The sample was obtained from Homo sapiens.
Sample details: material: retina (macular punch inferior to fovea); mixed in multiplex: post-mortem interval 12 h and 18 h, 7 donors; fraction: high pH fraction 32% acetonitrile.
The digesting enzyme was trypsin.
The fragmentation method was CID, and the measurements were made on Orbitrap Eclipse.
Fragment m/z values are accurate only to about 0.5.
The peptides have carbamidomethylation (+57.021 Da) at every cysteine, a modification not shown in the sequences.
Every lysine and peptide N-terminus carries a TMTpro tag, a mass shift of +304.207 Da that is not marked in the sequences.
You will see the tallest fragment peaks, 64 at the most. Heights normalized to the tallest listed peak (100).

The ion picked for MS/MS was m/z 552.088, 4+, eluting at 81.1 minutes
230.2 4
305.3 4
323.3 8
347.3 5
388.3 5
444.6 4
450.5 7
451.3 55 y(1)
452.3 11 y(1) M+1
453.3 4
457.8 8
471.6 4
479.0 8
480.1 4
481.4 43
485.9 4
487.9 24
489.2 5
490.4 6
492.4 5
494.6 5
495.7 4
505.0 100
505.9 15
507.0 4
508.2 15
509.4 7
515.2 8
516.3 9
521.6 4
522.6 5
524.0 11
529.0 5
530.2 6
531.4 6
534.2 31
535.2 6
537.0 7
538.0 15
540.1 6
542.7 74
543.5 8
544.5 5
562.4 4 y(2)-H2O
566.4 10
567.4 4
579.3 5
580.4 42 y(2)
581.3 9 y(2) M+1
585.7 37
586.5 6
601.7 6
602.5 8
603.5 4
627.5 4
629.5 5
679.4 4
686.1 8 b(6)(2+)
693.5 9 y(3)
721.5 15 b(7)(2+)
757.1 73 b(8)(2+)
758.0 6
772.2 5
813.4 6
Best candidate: YKDEILAALEK - 0.99
Modified residues: only the fixed ones; Elemental formula: C83[13C]21H172N16[15N]6O28; Calculated mass: 2204.3238 Da; Intensity explained: 27%; Source protein: Plexin-A1 (PLXNA1, Q9UIW2); Residues: 1862-1872; Species: Homo sapiens; Neutral mass: 2204.323 Da; Order not fixed by the main ion series: Y1-L6